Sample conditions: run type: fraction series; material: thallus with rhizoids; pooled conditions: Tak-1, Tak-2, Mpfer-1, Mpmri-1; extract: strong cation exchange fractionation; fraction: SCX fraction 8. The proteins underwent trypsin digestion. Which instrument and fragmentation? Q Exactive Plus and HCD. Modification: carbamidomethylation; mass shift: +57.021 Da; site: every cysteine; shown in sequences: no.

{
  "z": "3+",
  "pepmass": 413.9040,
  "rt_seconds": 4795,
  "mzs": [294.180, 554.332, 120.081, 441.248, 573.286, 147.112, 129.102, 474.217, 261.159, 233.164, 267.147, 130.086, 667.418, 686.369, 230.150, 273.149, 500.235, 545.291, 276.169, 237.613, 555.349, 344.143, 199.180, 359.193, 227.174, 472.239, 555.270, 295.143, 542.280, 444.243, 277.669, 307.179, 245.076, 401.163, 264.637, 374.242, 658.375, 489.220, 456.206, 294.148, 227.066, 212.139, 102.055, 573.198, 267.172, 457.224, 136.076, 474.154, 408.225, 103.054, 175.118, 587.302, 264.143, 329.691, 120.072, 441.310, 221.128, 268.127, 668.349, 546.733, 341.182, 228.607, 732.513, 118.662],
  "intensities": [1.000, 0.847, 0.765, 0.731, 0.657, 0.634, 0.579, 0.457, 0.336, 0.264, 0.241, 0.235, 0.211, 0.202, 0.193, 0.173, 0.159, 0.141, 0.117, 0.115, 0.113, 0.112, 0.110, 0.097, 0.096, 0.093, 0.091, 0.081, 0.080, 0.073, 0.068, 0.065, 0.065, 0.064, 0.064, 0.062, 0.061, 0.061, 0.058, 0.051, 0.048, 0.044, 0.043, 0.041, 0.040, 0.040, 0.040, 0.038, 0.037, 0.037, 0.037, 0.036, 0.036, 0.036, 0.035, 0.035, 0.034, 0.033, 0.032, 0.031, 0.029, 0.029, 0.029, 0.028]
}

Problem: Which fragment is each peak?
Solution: y1 at 147.112 | y2 at 294.180 | y3 at 441.248 | y3^2 at 221.128 | y4 at 554.332 | y4^2 at 277.669 | y5 at 667.418 | b2 at 230.150 | b3 at 359.193 | b4 at 474.217 | b4^2 at 237.613 | b5 at 573.286 | b6 at 686.369 | y1-H2O at 129.102 | y1-NH3 at 130.086 | y2-H2O at 276.169 | b2-H2O at 212.139 | b3-H2O at 341.182 | b4-H2O at 456.206 | b4-H2O^2 at 228.607 | b5-H2O at 555.270 | a5 at 545.291 | a6 at 658.375 | precursor-NH3^3 at 408.225 | int(LL-CO) at 199.180 | int(ED-H2O) at 227.066 | int(LL) at 227.174 | int(LF-CO) at 233.164 | int(ED) at 245.076 | int(LF) at 261.159 | int(FF-CO) at 267.147 | int(FF) at 295.143 | int(EDV) at 344.143 | int(LLF) at 374.242 | int(KEDV) at 472.239 | imm E at 102.055 | imm F at 120.081

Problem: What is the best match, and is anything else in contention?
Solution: {"TKEDVLLFFK": "99%"}

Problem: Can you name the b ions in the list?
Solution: b2, b3, b4, b5 and b6.

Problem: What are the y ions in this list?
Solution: y1, y2, y3, y4 and y5.

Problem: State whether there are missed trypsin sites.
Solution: 1, after K2.